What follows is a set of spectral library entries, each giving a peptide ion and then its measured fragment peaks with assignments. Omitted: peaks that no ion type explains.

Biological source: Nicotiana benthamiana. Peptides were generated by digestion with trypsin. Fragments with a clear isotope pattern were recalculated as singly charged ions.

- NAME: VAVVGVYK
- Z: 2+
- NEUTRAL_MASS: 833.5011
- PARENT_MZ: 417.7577
m/z,Height,label
129.102,25.0,y1-18
130.086,11.3,y1-17
136.076,18.7,imm(Y)
143.118,84.3,a2
147.113,28.5,y1
171.113,79.9,b2
171.149,14.0,internal-VV-28
199.144,7.4,internal-VV
256.165,17.8,internal-VVG
270.181,14.4,b3
292.165,4.2,y2-18
310.176,47.3,y2
320.160,3.2,internal-GVY
327.202,10.7,internal-AVVG
355.233,6.5,internal-VVGV
391.232,3.6,y3-18
398.276,4.4,a5
409.245,4.7,y3
426.270,6.7,b5
466.265,51.3,y4
565.333,63.3,y5
664.402,100.0,y6
735.439,89.8,y7
Assignment confidence: very strong

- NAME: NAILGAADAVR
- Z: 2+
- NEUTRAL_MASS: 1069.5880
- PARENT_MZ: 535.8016
m/z,Height,label
112.087,2.5,imm(R-17)
143.118,3.3,internal-LG-28
157.133,4.9,internal-AI-28
158.092,32.7,a2
171.113,3.9,internal-LG
175.119,19.7,y1
185.128,3.9,internal-AI
186.087,45.5,b2
199.180,31.4,internal-IL-28
227.175,17.6,internal-IL
271.174,7.0,a3
281.160,4.9,b3-18
282.145,8.0,b3-17
299.171,53.4,b3
460.251,3.6,y4
531.288,7.3,y5
602.326,9.1,y6
659.347,82.1,y7
772.431,100.0,y8
885.516,23.3,y9
Assignment confidence: very strong

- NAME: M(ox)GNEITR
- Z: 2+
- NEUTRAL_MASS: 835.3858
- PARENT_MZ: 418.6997
m/z,Height,label
102.055,9.4,imm(E)
112.086,13.8,imm(R-17)
141.065,12.6,b2-64
158.092,21.0,y1-17
175.119,100.0,y1
177.069,11.2,a2
205.064,20.8,b2
255.108,8.9,b3-64
276.167,68.3,y2
319.106,10.0,b3
389.250,42.7,y3
518.293,37.4,y4
632.335,37.7,y5
689.356,75.4,y6
Assignment confidence: very strong